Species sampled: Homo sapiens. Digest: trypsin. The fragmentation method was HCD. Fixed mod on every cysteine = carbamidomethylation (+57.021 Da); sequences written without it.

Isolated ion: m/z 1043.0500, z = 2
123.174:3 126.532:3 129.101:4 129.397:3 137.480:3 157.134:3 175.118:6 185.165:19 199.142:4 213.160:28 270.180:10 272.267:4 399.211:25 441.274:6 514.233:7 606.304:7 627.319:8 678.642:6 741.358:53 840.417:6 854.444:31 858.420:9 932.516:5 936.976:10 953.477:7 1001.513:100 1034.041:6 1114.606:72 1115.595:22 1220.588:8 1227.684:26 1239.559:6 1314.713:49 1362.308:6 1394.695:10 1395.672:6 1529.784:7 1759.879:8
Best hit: VLIDDSQSIIFINLDSHR, probability 0.99
Mods: none
Molecular formula: C92H149N25O30
Calculated mass: 2084.0902 Da
Matched intensity: 81%
Protein match: Magnesium transporter MRS2 homolog, mitochondrial (MRS2, Q9HD23)
Residues: 315-332
Organism: Homo sapiens
Observed mass: 2084.085 Da
Fragment annotation: 175.118 -> y1, 185.165 -> a2, 213.160 -> b2, 399.211 -> y3, 441.274 -> b4, 514.233 -> y4, 627.319 -> y5, 741.358 -> y6, 840.417 -> b8-H2O, 854.444 -> y7, 858.420 -> b8, 936.976 -> y16^2, 953.477 -> b9-H2O, 1001.513 -> y8, 1034.041 -> precursor-H2O^2, 1114.606 -> y9, 1227.684 -> y10, 1314.713 -> y11, 1529.784 -> y13, 1759.879 -> y15